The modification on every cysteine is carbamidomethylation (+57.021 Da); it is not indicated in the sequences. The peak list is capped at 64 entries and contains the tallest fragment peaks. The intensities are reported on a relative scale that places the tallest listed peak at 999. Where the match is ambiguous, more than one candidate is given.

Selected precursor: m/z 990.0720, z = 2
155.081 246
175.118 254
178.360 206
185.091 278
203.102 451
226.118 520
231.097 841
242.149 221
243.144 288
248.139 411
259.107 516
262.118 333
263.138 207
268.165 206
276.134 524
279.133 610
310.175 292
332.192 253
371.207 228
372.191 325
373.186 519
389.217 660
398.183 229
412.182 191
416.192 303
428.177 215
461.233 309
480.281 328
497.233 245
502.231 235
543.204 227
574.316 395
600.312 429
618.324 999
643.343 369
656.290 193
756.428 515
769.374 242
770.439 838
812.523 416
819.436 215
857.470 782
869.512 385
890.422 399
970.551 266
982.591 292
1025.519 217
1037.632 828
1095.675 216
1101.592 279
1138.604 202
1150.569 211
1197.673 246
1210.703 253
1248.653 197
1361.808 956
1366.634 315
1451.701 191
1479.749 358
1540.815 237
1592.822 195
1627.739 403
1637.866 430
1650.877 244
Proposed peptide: (ac)-SFNKVPNIPGAPALSALLK (prob. 0.60)
Peak assignments:
812.52	y8
1037.63	y11 +PGA
1361.81	y14 +PNI
618.32	b5
259.11	b2-H2O
502.23	b4-NH3
600.31	b5-H2O
1150.57	b11-NH3
Probable co-eluting peptide: QFLLGSSFMISPVLEQGK/2 at m/z 991.03, with b2 276.13, y3 332.19, b3 389.22, y4 461.23, y5 574.32, y7 770.44, y8 857.47, y9 970.55, y10 1101.59, y14 1479.75

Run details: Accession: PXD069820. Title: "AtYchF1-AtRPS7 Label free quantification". This one is from Arabidopsis thaliana. Label-free proteomics of Arabidopsis seedlings overexpressing AtYchF1 or AtRPS7 in their respective knockdown mutant backgrounds. Lines expressing interaction-deficient mutant forms are included to assess the functional significance of the YchF1–RPS7 interaction, with Columbia wild type as a control. Sample conditions: material: whole seedlings; time: 11 days old. Proteolysis was carried out with trypsin. MS2 spectra: HCD, acquired on Orbitrap Fusion Lumos.